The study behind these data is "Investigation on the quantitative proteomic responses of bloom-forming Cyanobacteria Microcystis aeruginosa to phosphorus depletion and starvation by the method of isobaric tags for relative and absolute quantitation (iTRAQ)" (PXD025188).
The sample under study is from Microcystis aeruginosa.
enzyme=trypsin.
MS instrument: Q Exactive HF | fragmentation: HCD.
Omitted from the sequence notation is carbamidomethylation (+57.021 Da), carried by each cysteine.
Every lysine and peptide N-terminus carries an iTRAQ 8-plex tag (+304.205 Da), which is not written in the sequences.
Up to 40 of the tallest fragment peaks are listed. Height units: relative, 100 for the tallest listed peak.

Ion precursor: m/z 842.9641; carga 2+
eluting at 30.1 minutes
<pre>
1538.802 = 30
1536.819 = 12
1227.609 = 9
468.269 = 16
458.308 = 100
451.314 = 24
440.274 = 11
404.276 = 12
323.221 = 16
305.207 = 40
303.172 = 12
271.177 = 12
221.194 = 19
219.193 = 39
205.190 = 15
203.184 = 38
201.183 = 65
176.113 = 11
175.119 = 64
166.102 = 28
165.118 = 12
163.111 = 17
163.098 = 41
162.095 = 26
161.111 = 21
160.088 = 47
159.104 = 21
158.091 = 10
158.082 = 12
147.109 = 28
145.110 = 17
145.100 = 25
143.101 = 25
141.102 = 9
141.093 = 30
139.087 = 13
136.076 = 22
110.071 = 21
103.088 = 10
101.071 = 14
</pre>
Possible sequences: {"YGTGQSTLDGIIR": 0.90}
Molecular formula: C66[13C]7H121N20[15N]O24
Backbone bonds with an ion: 3 of 12
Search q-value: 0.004
From protein: Adenosylhomocysteinase (ahcY, B0JWW0)
Location: 194-206
Peaks accounted for:
<pre>
1538.802 = 30 <unknown>
1536.819 = 12 <unknown>
1227.609 = 9 <b9>
468.269 = 16 <b1>
458.308 = 100 <y4>
451.314 = 24 <unknown>
440.274 = 11 <a1>
404.276 = 12 <unknown>
323.221 = 16 <unknown>
305.207 = 40 <unknown>
303.172 = 12 <unknown>
271.177 = 12 <y2-NH3>
221.194 = 19 <unknown>
219.193 = 39 <unknown>
205.190 = 15 <unknown>
203.184 = 38 <unknown>
201.183 = 65 <unknown>
176.113 = 11 <unknown>
175.119 = 64 <y1>
166.102 = 28 <unknown>
165.118 = 12 <unknown>
163.111 = 17 <unknown>
163.098 = 41 <unknown>
162.095 = 26 <unknown>
161.111 = 21 <unknown>
160.088 = 47 <unknown>
159.104 = 21 <unknown>
158.091 = 10 <y1-NH3>
158.082 = 12 <unknown>
147.109 = 28 <unknown>
145.110 = 17 <unknown>
145.100 = 25 <unknown>
143.101 = 25 <unknown>
141.102 = 9 <unknown>
141.093 = 30 <unknown>
139.087 = 13 <unknown>
136.076 = 22 <Y immonium>
110.071 = 21 <unknown>
103.088 = 10 <unknown>
101.071 = 14 <Q immonium>
</pre>